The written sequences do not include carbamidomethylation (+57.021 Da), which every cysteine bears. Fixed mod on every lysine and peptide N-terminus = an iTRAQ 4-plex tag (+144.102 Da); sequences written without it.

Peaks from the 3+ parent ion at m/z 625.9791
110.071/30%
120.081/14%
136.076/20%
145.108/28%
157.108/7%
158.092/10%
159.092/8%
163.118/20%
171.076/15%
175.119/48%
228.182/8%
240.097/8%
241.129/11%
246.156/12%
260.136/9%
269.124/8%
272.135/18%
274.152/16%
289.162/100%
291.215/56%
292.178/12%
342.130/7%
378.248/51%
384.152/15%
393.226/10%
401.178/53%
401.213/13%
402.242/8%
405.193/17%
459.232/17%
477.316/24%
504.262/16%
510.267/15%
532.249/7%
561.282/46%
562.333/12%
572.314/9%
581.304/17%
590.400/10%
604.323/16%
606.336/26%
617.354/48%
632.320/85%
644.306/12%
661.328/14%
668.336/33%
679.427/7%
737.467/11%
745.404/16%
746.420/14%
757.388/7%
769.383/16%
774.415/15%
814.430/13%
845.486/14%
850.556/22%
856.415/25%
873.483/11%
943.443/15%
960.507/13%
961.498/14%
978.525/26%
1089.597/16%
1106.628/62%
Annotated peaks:
- 136.076: imm(Y)
- 145.108: whole tag
- 157.108: y1-H2O
- 158.092: y1-NH3
- 175.119: y1
- 246.156: y2
- 274.152: b1
- 405.193: b2
- 504.262: b3
- 510.267: y4
- 561.282: b4
- 581.304: y5
- 604.323: a5
- 632.320: b5
- 668.336: y6
- 745.404: b6
- 769.383: y7
- 814.430: b7-H2O
- 856.415: y8
- 943.443: y9
Leading candidate: EMVGALSTSSTSAYTAR
Est. probability: 99%
Mods: only the fixed ones
Calculated mass: 1874.9166 Da
Mass error: -0.6 ppm
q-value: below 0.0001
Organism: Mus musculus

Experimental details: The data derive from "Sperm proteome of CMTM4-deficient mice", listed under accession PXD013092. The biological source of the sample is Mus musculus. Experimental condition: material: sperm; itraq mix: Cmtm4 knockout and wild type. Enzyme used for proteolysis: trypsin. The data come from Q Exactive.